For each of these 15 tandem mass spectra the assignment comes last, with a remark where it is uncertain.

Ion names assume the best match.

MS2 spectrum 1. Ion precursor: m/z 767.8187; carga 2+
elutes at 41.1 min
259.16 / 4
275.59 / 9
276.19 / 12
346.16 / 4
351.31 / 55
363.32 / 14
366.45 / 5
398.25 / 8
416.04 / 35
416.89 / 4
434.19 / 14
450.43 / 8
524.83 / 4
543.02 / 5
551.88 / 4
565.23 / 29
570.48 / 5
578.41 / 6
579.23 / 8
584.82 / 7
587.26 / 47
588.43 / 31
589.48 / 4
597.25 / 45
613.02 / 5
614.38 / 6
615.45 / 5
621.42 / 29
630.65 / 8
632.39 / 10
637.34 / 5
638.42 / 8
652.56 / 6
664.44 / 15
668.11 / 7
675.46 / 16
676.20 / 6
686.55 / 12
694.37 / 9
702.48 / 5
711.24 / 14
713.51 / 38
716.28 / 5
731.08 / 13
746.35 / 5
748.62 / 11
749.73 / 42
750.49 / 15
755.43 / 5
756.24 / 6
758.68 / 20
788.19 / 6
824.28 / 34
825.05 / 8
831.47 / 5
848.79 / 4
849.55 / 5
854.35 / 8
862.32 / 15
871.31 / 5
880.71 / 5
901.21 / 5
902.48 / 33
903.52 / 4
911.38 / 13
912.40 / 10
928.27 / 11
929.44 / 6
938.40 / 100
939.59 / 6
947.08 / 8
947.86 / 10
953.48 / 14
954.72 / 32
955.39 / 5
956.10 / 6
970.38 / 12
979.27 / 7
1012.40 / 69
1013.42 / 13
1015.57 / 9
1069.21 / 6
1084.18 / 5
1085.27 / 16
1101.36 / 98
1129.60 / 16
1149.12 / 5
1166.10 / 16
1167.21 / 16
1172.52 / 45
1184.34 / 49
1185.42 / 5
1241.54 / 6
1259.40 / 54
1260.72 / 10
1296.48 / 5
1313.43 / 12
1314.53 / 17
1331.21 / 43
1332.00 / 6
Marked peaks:
- b2, 276.19
- y3, 351.31
- b4-H2O, 416.04
- b4-H2O iso1, 416.89
- b4, 434.19
- y5, 565.23
- b5-H2O, 579.23
- y10^2+, 587.26
- b5, 597.25
- y6, 664.44
- b6, 711.24
- parent-H2O^2+, 758.68
- y7, 824.28
- b7, 871.31
- y8, 938.40
- y8 iso1, 939.59
- b8, 970.38
- b9, 1085.27
- y9, 1101.36
- b10-NH3, 1167.21
- y10, 1172.52
- b10, 1184.34
- b10 iso1, 1185.42
- y11-H2O, 1241.54
- y11, 1259.40
- b11-H2O, 1313.43
- b11-NH3, 1314.53
- b11, 1331.21
Plausible peptides:
  DC[+57.0215]SAYNC[+57.0215]VDVFGK, 0.99

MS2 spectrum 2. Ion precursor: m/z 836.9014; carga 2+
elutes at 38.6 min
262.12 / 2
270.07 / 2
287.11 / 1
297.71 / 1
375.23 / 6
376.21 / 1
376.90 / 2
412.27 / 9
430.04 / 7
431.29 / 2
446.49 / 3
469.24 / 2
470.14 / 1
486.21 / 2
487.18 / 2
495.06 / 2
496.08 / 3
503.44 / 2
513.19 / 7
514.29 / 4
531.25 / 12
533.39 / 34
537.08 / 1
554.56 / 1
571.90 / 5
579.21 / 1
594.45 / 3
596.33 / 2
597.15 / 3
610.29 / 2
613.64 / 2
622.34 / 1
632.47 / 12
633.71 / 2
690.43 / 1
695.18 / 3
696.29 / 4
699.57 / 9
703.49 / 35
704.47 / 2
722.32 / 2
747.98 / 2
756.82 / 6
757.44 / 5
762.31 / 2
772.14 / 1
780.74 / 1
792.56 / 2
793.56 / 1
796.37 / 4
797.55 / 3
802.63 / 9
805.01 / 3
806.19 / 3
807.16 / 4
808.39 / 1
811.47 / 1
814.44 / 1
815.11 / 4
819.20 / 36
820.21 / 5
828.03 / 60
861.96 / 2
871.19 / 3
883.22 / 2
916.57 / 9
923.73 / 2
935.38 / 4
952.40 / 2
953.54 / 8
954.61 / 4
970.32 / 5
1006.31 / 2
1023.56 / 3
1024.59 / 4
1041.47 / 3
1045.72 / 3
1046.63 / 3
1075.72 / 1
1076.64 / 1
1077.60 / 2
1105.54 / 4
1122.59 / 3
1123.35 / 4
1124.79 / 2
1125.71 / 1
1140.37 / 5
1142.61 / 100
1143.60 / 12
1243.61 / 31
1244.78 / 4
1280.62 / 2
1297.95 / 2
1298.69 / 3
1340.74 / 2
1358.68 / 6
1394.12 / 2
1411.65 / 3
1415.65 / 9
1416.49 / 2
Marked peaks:
- y3, 375.23
- y3 iso1, 376.21
- b4-H2O, 412.27
- b4, 430.04
- b5-H2O, 513.19
- b5, 531.25
- y5, 533.39
- y11^2+, 571.90
- y6, 632.47
- y14-H2O^2+, 699.57
- y7, 703.49
- y7 iso1, 704.47
- y8, 802.63
- parent-H2O^2+, 828.03
- b8, 871.19
- y9, 916.57
- b9-NH3, 953.54
- b9-NH3 iso1, 954.61
- b9, 970.32
- b10-H2O, 1023.56
- b10, 1041.47
- y10, 1045.72
- b11-H2O, 1122.59
- b11-NH3, 1123.35
- b11, 1140.37
- y11, 1142.61
- y11 iso1, 1143.60
- y12, 1243.61
- y12 iso1, 1244.78
- b13-H2O, 1280.62
- b13, 1298.69
- y13-H2O, 1340.74
- y13, 1358.68
- b14, 1411.65
- y14, 1415.65
- y14 iso1, 1416.49
Plausible peptides:
  C[+57.0215]PGDTPENVAVSALSR, 0.99

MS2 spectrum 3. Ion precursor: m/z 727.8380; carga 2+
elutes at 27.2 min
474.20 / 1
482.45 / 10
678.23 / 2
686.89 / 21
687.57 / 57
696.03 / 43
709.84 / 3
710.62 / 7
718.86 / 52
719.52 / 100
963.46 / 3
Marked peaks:
- b4-H2O, 474.20
- y7^2+, 482.45
- y5, 687.57
- parent-H2O^2+, 718.86
- y7, 963.46
Plausible peptides:
  QM[+15.9949]TDFENELRR, 0.60
  other, 0.40

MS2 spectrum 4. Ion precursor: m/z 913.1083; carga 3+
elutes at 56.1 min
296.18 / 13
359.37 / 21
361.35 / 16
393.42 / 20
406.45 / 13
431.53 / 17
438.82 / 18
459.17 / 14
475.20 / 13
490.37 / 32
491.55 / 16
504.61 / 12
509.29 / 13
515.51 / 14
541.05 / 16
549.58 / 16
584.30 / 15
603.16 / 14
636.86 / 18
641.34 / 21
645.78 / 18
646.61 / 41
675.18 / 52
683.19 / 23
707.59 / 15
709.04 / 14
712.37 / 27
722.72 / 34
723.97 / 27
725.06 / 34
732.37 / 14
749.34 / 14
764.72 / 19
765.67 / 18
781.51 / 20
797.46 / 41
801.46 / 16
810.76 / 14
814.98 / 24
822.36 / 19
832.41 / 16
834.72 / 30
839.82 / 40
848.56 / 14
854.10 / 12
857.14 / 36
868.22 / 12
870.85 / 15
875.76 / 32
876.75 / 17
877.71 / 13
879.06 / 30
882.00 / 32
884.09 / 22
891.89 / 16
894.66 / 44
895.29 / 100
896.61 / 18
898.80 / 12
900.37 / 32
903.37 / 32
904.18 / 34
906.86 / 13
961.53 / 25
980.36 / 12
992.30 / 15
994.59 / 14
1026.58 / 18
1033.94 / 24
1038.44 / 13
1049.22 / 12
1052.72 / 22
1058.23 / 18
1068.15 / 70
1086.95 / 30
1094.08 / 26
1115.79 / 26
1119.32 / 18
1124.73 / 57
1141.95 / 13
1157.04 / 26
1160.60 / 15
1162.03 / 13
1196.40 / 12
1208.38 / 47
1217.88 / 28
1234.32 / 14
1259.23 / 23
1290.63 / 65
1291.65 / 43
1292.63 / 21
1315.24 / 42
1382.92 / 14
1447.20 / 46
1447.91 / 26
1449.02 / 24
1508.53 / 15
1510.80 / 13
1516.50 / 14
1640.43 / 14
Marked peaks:
- y4, 490.37
- b6, 641.34
- b13^2+, 675.18
- y14^2+, 810.76
- b17-H2O^2+, 857.14
- y7, 894.66
- y16^2+, 903.37
- y19^2+, 1049.22
- b20^2+, 1068.15
- b21^2+, 1124.73
- y20^2+, 1141.95
- b23^2+, 1217.88
- y11, 1290.63
- y11 iso1, 1291.65
Plausible peptides:
  [-17.0265]-QAGTNWPGHGEVMVPEGLQYLSVER, 0.90

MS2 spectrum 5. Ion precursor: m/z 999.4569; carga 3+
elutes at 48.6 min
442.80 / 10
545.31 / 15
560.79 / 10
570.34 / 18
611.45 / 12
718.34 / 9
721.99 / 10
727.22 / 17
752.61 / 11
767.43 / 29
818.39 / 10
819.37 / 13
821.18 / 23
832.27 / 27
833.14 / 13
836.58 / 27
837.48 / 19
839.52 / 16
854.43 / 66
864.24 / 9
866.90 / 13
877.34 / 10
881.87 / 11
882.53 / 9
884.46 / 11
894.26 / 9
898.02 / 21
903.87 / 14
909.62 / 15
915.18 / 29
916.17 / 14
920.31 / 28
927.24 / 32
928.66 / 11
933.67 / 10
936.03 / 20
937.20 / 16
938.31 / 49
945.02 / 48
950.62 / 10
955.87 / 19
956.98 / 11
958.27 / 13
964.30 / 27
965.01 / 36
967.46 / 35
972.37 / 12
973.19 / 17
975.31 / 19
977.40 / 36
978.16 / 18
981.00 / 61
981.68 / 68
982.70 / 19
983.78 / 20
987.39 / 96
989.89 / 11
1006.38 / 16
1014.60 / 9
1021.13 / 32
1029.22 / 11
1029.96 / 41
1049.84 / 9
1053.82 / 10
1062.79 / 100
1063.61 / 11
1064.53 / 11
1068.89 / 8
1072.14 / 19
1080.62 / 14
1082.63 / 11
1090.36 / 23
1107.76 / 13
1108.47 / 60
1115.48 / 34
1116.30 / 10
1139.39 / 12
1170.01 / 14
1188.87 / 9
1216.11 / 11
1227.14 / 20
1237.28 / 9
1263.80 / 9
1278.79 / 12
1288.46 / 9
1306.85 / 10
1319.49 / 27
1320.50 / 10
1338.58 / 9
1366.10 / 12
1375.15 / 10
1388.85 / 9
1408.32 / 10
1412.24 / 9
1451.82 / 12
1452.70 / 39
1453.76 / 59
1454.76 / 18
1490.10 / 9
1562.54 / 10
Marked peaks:
- y7, 767.43
- y8, 854.43
- b9, 938.31
- y18^2+, 945.02
- b19^2+, 965.01
- y9, 967.46
- b10-H2O, 977.40
- y20^2+, 1029.96
- b21^2+, 1072.14
- b11, 1108.47
- b22^2+, 1115.48
- y11, 1139.39
- b24^2+, 1216.11
- y24^2+, 1237.28
- b27^2+, 1375.15
Plausible peptides:
  AYGMTSDLVGINSNYGDVATISNSC[+57.0215]GTTK, 0.90

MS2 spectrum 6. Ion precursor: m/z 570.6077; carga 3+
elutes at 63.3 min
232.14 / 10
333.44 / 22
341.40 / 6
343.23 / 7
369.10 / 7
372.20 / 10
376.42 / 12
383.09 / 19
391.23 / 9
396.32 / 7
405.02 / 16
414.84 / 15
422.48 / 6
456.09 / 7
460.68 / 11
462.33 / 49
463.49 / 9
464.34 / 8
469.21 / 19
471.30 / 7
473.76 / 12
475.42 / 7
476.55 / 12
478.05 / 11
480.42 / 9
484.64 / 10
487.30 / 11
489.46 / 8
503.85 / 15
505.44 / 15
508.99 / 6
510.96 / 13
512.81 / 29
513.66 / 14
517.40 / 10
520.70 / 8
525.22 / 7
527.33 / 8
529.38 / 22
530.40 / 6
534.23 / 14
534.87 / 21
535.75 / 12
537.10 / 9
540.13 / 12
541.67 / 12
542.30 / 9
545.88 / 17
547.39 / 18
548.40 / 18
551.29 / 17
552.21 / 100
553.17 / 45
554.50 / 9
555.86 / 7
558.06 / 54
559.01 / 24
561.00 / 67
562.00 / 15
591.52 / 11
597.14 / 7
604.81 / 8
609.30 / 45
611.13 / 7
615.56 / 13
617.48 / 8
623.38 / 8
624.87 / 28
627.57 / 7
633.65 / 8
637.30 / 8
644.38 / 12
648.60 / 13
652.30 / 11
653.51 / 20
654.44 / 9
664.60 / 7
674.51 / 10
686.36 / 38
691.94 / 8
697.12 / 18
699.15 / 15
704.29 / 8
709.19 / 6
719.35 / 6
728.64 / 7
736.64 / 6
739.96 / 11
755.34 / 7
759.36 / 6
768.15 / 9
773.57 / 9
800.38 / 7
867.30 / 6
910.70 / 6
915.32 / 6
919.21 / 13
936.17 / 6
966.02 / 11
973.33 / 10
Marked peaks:
- y2, 232.14
- b7^2+, 372.20
- y4, 462.33
- y4 iso1, 463.49
- y9^2+, 512.81
- b10^2+, 551.29
- y11^2+, 604.81
- y5, 609.30
- b11^2+, 624.87
- y12^2+, 653.51
- b6, 686.36
- b13^2+, 739.96
- b8, 800.38
- b9, 915.32
Plausible peptides:
  WAFPLAGGDWFETGR, 0.99

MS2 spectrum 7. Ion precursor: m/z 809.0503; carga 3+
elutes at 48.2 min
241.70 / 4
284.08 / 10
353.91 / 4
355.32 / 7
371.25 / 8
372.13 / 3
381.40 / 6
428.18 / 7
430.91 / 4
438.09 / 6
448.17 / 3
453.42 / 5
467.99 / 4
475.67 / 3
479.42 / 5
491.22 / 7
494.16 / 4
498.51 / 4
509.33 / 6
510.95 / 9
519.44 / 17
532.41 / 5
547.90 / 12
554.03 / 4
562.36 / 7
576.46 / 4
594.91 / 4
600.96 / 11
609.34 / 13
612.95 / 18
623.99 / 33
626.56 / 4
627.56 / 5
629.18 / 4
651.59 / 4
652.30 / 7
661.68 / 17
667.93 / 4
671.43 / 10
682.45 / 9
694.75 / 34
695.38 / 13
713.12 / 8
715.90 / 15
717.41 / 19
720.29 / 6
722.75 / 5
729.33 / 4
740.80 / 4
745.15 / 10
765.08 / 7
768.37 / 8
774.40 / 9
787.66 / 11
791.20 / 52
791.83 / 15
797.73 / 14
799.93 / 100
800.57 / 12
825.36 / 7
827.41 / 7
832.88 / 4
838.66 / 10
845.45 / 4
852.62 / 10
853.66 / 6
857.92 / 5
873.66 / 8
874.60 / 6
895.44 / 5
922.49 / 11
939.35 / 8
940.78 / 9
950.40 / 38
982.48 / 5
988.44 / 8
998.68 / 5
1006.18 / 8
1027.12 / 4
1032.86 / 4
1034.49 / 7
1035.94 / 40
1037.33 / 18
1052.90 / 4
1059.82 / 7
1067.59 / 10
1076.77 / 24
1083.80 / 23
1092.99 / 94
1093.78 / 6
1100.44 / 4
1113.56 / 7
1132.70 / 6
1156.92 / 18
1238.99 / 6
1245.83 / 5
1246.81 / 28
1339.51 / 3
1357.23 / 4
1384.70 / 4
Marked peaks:
- b3, 355.32
- y4-H2O, 428.18
- b9^2+ or y9^2+, 519.44
- b10^2+, 600.96
- y5, 609.34
- b11^2+, 629.18
- y12^2+ or b12^2+, 694.75
- y14-H2O^2+, 797.73
- y8, 950.40
- y18^2+, 1035.94
- y9 or b9, 1037.33
- b19-H2O^2+, 1067.59
- b19^2+, 1076.77
- y19^2+, 1092.99
- y20^2+, 1156.92
Plausible peptides:
  IQIDELTSHYGMSPEDYTAVR, 0.99

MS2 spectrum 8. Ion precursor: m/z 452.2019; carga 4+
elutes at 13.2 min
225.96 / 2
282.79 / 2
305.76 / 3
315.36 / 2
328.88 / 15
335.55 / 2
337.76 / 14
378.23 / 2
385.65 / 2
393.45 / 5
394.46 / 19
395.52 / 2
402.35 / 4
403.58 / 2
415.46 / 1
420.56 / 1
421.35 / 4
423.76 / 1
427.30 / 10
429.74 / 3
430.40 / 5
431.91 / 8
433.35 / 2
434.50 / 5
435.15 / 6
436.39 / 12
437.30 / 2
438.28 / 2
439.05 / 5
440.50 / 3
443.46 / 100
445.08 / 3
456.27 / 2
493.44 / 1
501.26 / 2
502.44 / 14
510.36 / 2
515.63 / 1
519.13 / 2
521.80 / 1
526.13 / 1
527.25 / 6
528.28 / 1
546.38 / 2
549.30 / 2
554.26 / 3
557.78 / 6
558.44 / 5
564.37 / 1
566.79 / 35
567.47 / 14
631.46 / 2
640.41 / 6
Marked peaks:
- b6^2+, 337.76
- y7^2+, 394.46
- y11^3+, 427.30
- y4, 430.40
- y9^2+, 502.44
- y10^2+, 566.79
- b10^2+, 567.47
- y11^2+, 640.41
Plausible peptides:
  KDPDAM[+15.9949]ETDNKDDAPK, 0.99

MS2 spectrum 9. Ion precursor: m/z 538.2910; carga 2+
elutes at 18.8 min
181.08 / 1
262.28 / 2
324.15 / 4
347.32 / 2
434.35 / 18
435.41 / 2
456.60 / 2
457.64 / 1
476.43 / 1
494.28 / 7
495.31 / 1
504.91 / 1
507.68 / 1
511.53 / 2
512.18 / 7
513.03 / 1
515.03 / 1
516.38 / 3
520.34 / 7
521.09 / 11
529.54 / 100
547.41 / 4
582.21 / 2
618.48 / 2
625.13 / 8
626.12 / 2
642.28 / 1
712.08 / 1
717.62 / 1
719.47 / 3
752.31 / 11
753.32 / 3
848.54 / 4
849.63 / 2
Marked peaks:
- y3, 347.32
- y4, 434.35
- y4 iso1, 435.41
- parent-H2O^2+, 529.54
- y5, 547.41
- y6, 618.48
- y7, 719.47
- y8, 848.54
- y8 iso1, 849.63
Plausible peptides:
  QVETAISTAR, 0.99

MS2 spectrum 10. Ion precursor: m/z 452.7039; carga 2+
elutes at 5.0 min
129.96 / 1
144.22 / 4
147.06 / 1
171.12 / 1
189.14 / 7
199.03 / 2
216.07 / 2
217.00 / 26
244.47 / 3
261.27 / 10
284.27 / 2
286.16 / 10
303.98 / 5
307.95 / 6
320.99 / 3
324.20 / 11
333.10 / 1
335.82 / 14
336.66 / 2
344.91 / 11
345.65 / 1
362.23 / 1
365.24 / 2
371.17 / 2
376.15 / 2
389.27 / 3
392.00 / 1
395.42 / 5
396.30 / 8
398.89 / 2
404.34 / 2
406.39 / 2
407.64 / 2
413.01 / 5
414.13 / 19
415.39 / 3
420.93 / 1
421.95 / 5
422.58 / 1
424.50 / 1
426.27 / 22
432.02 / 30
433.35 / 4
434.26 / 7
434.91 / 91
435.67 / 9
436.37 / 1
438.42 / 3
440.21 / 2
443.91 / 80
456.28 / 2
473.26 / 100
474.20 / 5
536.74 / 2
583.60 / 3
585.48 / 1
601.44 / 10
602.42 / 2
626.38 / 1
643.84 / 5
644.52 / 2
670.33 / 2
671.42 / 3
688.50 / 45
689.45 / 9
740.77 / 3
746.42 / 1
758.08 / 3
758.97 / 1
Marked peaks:
- a2, 189.14
- b2-H2O, 199.03
- b2, 217.00
- y2, 261.27
- b3-H2O, 286.16
- y6-H2O^2+, 335.82
- y6^2+, 344.91
- b4-H2O, 414.13
- b4, 432.02
- parent-H2O^2+, 443.91
- y4-NH3, 456.28
- y4, 473.26
- y4 iso1, 474.20
- y5, 601.44
- y5 iso1, 602.42
- y6-H2O, 670.33
- y6, 688.50
- y6 iso1, 689.45
Plausible peptides:
  DTSQPDNK, 0.99

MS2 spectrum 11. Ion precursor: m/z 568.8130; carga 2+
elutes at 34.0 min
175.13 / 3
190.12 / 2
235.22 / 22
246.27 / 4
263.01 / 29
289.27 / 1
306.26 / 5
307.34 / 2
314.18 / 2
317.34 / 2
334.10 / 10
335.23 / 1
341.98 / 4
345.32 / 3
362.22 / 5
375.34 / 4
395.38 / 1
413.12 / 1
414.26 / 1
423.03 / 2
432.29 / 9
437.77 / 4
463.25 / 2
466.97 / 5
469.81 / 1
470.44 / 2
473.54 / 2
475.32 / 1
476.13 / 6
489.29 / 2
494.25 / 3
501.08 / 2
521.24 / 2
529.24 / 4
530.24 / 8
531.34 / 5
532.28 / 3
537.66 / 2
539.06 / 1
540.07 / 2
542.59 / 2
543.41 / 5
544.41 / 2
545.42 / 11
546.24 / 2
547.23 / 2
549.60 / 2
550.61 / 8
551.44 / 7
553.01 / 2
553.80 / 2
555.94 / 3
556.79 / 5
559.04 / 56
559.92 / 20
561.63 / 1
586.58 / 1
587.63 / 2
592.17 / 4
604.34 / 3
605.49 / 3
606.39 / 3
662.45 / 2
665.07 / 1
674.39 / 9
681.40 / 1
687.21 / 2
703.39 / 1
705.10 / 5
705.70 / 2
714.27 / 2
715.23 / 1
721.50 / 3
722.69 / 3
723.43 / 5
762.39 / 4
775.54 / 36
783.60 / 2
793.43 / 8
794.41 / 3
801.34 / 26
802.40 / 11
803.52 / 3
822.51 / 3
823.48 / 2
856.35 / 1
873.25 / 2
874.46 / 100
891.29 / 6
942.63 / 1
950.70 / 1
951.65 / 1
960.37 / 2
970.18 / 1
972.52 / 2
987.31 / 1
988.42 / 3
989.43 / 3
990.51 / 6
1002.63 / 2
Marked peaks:
- a2, 235.22
- y2, 246.27
- b2, 263.01
- a3, 334.10
- b3, 362.22
- y3, 375.34
- y4, 432.29
- y8^2+, 437.77
- y5, 545.42
- y5 iso1, 546.24
- y6, 674.39
- b7, 762.39
- y7, 775.54
- y8, 874.46
- b9-H2O, 972.52
- b9, 990.51
Plausible peptides:
  YVVTELGEVK, 0.99

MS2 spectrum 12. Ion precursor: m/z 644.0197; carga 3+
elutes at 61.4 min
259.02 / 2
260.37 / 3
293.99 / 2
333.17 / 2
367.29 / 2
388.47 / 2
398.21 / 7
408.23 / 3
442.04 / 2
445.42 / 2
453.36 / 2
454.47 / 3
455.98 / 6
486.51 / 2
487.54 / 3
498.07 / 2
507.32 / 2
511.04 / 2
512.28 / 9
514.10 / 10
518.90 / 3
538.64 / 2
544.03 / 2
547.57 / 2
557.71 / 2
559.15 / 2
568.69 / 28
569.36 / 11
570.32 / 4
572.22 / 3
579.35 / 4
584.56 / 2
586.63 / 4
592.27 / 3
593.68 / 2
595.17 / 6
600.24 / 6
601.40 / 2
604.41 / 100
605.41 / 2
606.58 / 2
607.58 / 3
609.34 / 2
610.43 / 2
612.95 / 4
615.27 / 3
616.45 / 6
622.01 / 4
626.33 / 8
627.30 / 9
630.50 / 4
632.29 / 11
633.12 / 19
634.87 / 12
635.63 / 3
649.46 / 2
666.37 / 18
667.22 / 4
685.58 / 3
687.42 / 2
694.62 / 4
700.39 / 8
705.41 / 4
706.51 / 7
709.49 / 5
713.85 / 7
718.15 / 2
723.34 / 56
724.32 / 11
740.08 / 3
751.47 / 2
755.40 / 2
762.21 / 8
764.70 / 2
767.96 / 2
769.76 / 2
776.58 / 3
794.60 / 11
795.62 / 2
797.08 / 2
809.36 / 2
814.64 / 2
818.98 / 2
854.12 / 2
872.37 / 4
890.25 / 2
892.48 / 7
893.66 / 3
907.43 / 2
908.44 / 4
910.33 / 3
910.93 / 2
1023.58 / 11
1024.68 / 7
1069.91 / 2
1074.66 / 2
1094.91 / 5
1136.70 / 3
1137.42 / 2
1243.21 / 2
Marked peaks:
- y3, 408.23
- b9^2+, 512.28
- b10^2+, 568.69
- y5-NH3, 592.27
- b11^2+, 604.41
- y5, 609.34
- b12^2+, 633.12
- y6, 666.37
- y6 iso1, 667.22
- b6, 700.39
- y7, 723.34
- y7 iso1, 724.32
- y9, 907.43
- b9, 1023.58
- b9 iso1, 1024.68
- b10, 1136.70
Plausible peptides:
  ITGEIWPLILAGGNSNFK, 0.99

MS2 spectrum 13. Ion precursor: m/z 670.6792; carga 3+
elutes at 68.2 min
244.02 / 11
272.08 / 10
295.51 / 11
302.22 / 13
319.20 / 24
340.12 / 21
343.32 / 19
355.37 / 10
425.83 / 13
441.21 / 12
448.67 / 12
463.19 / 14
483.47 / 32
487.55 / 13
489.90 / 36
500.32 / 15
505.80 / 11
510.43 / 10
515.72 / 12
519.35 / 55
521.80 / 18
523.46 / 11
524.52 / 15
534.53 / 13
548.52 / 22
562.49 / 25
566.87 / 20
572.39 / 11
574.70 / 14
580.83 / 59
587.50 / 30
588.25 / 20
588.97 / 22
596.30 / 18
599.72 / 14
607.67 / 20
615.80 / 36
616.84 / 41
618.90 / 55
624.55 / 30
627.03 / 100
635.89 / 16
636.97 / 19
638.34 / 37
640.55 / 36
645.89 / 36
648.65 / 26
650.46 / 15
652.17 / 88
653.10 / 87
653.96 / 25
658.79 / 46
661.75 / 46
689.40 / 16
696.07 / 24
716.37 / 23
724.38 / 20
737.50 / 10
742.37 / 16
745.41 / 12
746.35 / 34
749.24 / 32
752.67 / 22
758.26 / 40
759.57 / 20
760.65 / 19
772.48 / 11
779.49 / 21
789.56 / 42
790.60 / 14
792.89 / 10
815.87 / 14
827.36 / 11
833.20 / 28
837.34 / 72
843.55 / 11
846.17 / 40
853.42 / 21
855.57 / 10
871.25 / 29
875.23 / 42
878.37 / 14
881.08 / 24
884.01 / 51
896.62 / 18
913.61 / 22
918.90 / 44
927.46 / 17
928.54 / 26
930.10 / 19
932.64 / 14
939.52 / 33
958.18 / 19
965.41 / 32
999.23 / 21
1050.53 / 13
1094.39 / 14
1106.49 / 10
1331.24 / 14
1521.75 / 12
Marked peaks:
- b2, 244.02
- y3-NH3, 302.22
- y3, 319.20
- b3, 343.32
- y5, 519.35
- b10^2+, 566.87
- b5, 587.50
- b7-NH3, 742.37
- b13^2+, 746.35
- b7, 759.57
- y7, 779.49
- y8, 878.37
- y16^2+, 884.01
- b17^2+, 932.64
Plausible peptides:
  NEVFPATPFEVIFSLDGK, 0.99

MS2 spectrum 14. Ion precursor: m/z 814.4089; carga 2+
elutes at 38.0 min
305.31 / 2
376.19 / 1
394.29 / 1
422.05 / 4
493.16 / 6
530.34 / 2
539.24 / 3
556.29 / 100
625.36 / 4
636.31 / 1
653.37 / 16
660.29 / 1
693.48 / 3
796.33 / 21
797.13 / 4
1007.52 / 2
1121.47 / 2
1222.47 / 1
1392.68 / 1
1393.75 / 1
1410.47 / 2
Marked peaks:
- y5, 530.34
- y6, 693.48
- y9, 1007.52
- b13-H2O, 1392.68
Plausible peptides:
  SGFNTNSNLYQAIAK, 0.90

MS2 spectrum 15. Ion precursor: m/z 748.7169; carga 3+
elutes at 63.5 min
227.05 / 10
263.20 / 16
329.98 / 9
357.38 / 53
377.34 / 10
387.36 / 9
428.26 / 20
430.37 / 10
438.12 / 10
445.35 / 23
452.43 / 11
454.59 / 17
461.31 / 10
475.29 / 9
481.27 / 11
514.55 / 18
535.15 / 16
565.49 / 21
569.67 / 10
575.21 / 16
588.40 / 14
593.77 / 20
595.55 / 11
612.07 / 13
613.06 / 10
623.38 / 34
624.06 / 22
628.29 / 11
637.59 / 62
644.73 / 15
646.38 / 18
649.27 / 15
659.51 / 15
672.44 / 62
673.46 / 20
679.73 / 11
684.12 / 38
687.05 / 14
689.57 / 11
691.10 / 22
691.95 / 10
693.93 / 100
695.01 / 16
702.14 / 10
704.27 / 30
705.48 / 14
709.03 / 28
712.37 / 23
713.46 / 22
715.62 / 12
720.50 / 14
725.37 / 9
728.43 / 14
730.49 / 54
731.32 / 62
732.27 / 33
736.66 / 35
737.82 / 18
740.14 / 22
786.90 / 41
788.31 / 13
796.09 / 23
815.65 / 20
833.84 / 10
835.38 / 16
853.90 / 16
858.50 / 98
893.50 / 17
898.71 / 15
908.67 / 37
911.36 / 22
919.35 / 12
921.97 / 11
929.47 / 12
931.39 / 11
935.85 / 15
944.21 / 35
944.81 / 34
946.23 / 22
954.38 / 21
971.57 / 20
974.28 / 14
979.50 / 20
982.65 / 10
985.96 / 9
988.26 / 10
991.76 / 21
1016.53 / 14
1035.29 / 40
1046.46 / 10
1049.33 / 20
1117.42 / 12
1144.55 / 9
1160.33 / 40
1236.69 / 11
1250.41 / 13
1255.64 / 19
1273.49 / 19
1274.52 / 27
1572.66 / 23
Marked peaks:
- y3, 357.38
- y4, 428.26
- y5, 575.21
- b12^2+, 637.59
- y6, 672.44
- y6 iso1, 673.46
- b13^2+, 693.93
- y14^2+ or b15^2+, 786.90
- b16^2+ or y15-H2O^2+, 835.38
- y8, 858.50
- b17^2+, 908.67
- b18^2+ or y17^2+, 944.21
- y9, 971.57
- b10, 974.28
- b11, 1160.33
- b12, 1273.49
- b15 or y14, 1572.66
Plausible peptides:
  AGEVVTDNGMWIIDAPFAPLK, 0.90

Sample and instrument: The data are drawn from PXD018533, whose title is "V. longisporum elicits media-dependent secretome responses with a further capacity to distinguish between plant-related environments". Sample origin: Verticillium longisporum. Supernatant proteins precipitated with TCA/acetone, separated by 12% SDS-PAGE, lanes cut into ten slices, in-gel trypsin digestion; C18 PepMap nano-LC with LTQ Velos Pro MS/MS; Proteome Discoverer Sequest/Mascot search, spectral counting. Recorded for this sample: strain: Vl43; material: culture supernatant (exoproteome); medium: simulated xylem medium; time: 4 days in test medium after 4 days pre-culture. The digesting enzyme was trypsin. Recorded with CID fragmentation (instrument: LTQ Orbitrap Velos). Fragment m/z values are accurate only to about 0.5.